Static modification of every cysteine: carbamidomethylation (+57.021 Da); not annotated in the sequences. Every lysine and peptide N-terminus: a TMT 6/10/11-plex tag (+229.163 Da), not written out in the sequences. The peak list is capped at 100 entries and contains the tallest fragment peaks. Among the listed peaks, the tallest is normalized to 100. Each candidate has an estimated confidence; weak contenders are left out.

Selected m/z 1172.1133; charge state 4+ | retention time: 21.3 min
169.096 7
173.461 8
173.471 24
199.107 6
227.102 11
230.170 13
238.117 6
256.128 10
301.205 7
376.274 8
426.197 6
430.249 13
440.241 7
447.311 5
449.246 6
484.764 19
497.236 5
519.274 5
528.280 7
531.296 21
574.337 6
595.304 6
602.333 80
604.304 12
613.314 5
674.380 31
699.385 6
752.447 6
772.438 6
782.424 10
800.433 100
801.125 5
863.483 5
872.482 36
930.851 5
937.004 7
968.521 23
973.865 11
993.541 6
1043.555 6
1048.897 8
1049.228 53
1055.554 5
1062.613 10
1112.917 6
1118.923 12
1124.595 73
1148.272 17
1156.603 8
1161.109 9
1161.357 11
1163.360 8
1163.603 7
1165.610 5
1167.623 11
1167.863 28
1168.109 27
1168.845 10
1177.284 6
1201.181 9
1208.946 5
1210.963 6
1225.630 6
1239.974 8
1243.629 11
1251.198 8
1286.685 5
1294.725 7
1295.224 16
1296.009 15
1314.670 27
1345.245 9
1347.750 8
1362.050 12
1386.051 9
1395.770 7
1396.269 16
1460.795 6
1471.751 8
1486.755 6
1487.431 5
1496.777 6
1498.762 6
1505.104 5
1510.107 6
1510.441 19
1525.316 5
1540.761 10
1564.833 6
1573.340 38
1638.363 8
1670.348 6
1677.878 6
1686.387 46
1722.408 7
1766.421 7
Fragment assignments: 376.27: y(1) +K | 447.31: y(2) +A | 752.45: y(5) +SFA | 1062.61: y(8) +PNV | 1347.75: y(10) +RE | 674.38: y(10)++ | 872.48: y(14)++ | 937.00: y(15)++ +E | 993.54: y(16)++ +L | 1251.20: y(19)++ +TGK | 1294.73: y(20)++ +S | 863.48: y(20)+++ | 1345.25: y(21)++ +T | 1395.77: y(22)++ +T | 930.85: y(22)+++ | 973.87: y(23)+++ +E | 1573.34: y(25)++ +PE | 1049.23: y(25)+++ | 1686.39: y(27)++ +PE | 1124.60: y(27)+++ | 1148.27: y(28)+++ +A | 1177.28: y(29)+++ +S | 1210.96: y(30)+++ +T | 1239.97: y(31)+++ +S | 1296.01: y(33)+++ +PA | 1362.05: y(35)+++ +PT | 301.21: b(1) +A | 430.25: b(2) +E | 531.30: b(3) +T | 602.33: b(4) +A | 699.39: b(5) +P | 800.43: b(6) +T | 968.52: b(8) +PA | 1055.55: b(9) +S | 1156.60: b(10) +T | 1243.63: b(11) +S | 1314.67: b(12) +A | 1540.76: b(14) +PE | 1471.75: b(25)++ | 1564.83: y(25)-NH3++ | 1677.88: y(27)-NH3++ | 782.42: b(6)-H2O | 1225.63: b(11)-H2O | 574.34: a(4) | 772.44: a(6) | 1167.86: precursor-NH3++++ | 169.10: int AP | 199.11: int PT | 227.10: int PE | 238.12: int PAS-H2O | 256.13: int PAS | 230.17: cleaved tag | 1168.11: precursor-NH3++++ iso1 | 1295.22: y(20)++ iso1 | 1396.27: y(22)++ iso1
Top candidate: AETAPTPASTSAPEPEETTSTGKLEPALDREPNVSFAAK
P(correct): 99%
Modified residues: only the fixed ones; Precursor error: -1.9 ppm; Bond coverage: 25 of 38; Protein match: Dihydrolipoyllysine-residue acetyltransferase component of pyruvate dehydrogenase complex, mitochondrial (CTHT_0032020, G0S4X6); Measured neutral mass: 4684.424 Da

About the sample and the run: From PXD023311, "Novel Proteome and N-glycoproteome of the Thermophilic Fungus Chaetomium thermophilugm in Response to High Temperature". The sample is from Thermochaetoides thermophila. Conditions of this sample: strain: CGMCC 3.17990; material: mycelium; medium: CCM medium; time: 3 days growth; temperature: 30, 50 and 55 °C mixed in one TMT set; fraction: 11. Proteins were proteolysed with trypsin. Tandem mass spectra were obtained on Q Exactive Plus by means of HCD fragmentation.